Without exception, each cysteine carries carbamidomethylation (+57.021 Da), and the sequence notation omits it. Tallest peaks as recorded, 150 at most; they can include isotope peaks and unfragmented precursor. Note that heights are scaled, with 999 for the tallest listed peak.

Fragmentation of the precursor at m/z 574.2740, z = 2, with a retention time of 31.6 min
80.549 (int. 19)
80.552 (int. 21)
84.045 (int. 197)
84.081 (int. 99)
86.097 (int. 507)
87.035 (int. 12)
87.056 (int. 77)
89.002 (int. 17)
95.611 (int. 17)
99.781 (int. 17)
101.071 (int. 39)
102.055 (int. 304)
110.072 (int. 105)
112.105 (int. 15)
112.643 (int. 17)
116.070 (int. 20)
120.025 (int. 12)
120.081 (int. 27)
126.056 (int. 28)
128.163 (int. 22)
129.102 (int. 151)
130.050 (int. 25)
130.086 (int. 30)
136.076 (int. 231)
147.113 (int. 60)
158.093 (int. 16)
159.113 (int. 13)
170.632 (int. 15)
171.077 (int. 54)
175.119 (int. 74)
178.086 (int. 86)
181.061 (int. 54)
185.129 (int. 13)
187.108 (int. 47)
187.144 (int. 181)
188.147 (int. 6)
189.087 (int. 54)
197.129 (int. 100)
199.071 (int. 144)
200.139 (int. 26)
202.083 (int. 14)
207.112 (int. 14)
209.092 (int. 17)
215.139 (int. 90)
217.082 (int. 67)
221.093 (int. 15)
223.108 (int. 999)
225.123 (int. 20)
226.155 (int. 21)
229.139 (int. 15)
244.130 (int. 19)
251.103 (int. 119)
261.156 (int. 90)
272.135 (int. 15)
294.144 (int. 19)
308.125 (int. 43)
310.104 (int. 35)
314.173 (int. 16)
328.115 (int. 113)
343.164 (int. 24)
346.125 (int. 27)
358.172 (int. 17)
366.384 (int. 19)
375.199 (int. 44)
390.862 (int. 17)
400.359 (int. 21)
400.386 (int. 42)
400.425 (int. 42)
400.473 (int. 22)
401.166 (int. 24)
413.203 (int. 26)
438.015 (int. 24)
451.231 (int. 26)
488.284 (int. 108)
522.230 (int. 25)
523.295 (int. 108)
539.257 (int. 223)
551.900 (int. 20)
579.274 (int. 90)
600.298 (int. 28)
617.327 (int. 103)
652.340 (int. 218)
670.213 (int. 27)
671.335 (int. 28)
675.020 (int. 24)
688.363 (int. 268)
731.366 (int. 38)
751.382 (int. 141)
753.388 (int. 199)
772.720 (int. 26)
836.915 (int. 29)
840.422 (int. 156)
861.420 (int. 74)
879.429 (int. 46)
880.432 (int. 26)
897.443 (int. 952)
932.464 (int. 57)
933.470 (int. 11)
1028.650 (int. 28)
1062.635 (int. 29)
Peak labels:
y1 175.119
y4 539.257
y5 652.340
y6 753.388
y7 840.422
y8 897.443
b2 251.103
b3 308.125
y1-NH3 158.093
y2-NH3 272.135
y4-NH3 522.230
y8-H2O 879.429
a2 223.108
internal ST-H2O 171.077
internal TL-CO 187.144
internal ST 189.087
internal TL-H2O 197.129
internal SN 202.083
internal TL 215.139
internal YG 221.093
L/I immonium 86.097
N immonium 87.056
Y immonium 136.076
internal TL-CO 13C 188.147
y8-H2O 13C 880.432
Suggested sequence: SYGSTLYSNR
Probability correct: 0.99
Calculated monoisotopic mass: 1146.5306 Da | Mass error: +2.5 ppm | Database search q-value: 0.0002 | Order not fixed by the main ion series: S1-Y2, Y7-N9
Apparently also in the isolation window: ESEIAELNNK, charge 2, m/z 573.79; its peaks: y1 147.113, b2 217.082, y2 261.156, b3 346.125, y3 375.199, y4 488.284, y5 617.327, y6 688.363

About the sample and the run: The sample originates from Schistosoma mansoni. Experimental condition: material: esophageal fragment; time: adult, 45 days after mouse infection. The proteins had been digested by trypsin.